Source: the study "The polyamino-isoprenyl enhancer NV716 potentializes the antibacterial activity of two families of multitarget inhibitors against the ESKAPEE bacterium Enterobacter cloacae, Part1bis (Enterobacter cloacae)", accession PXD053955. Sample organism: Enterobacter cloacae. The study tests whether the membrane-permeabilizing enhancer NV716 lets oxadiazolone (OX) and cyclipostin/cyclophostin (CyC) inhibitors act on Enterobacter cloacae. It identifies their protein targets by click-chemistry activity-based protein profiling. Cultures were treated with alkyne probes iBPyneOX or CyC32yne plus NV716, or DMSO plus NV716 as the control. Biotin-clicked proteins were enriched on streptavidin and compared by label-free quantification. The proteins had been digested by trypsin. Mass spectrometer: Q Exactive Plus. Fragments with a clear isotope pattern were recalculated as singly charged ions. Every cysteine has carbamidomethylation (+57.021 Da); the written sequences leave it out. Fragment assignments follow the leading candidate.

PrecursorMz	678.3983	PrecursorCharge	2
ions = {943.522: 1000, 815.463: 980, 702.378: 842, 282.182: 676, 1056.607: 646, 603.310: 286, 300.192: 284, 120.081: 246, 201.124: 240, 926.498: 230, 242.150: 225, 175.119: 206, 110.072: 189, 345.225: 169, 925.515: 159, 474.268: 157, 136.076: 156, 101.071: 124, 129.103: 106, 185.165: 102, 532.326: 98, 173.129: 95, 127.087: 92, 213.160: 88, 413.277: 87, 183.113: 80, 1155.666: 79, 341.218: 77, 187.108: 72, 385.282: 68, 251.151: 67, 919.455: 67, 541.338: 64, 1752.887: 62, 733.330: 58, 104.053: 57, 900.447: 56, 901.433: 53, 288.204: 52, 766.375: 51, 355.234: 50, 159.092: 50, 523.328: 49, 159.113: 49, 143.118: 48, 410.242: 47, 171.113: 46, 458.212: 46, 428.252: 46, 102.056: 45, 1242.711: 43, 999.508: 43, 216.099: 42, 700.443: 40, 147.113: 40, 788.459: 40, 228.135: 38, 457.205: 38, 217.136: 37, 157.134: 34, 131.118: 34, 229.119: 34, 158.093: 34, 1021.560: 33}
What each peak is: 175.119 y1 +R | 288.204 y2 +L | 345.225 y3 +G | 474.268 y4 +E | 603.310 y5 +E | 702.378 y6 +V | 815.463 y7 +I | 943.522 y8 +Q | 1056.607 y9 +L | 1155.666 y10 +V | 1242.711 y11 +S | 201.124 b2 +LS | 300.192 b3 +V | 413.277 b4 +L | 541.338 b5 +Q | 158.093 y1-NH3 | 925.515 y8-H2O | 926.498 y8-NH3 | 183.113 b2-H2O | 282.182 b3-H2O | 523.328 b5-H2O | 173.129 a2 | 385.282 a4 | 143.118 internal GL-CO | 159.113 internal SV-CO | 171.113 internal GL | 185.165 internal VL-CO | 187.108 internal SV | 213.160 internal VL | 229.119 internal VE | 242.150 internal LQ | 341.218 internal VLQ | 355.234 internal LQI | 428.252 internal SVLQ | 101.071 imm. Q | 102.056 imm. E
Peptide candidates:
- LSVLQIVEEGLR, 99%
Formula: C60H106N16O19 | Cleavages seen: 11 of 11 | Observed mass: 1354.782 Da | Residues whose order the peaks leave open: none